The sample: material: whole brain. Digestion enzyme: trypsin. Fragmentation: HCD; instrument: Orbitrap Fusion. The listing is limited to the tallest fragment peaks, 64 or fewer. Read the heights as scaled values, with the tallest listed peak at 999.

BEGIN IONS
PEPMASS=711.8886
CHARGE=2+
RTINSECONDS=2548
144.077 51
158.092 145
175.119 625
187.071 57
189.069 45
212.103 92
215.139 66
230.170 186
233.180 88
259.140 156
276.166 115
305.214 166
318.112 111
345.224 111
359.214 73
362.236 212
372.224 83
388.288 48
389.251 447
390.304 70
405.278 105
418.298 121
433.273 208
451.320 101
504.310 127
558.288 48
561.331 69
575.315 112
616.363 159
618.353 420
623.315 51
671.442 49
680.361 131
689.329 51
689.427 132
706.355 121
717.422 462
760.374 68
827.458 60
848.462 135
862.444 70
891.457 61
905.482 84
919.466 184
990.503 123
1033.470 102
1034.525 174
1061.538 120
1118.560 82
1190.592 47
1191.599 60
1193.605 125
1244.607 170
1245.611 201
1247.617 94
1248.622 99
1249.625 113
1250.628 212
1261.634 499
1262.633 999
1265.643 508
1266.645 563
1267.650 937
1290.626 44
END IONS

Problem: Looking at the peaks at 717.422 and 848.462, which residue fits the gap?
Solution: The residue mass of methionine (M) is 131.040, which matches the gap of 131.040.

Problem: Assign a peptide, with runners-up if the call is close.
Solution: [TMTpro]-GAAGGVMGELTR
Certainty: almost certain, 99%

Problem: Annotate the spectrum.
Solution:
- y1, 175.119
- y2, 276.166
- y3, 389.251
- y5, 575.315
- y6, 706.355
- y8, 862.444
- y9, 919.466
- y10, 990.503
- y11, 1061.538
- b1, 362.236
- b2, 433.273
- b3, 504.310
- b4, 561.331
- b5, 618.353
- b6, 717.422
- b7, 848.462
- b8, 905.482
- b9, 1034.525
- y1-NH3, 158.092
- y2-NH3, 259.140
- y3-NH3, 372.224
- y5-NH3, 558.288
- y6-NH3, 689.329
- a2, 405.278
- a6, 689.427
- MGE internal, 318.112
- tag ion, 305.214
Probable co-eluting peptide: [TMTpro]-IM[Oxidation]DPNIVGSEHYDVAR (3+), giving y3 345.224, y5 623.315, b3 680.361, y6 760.374, b5 891.457, y9 1033.470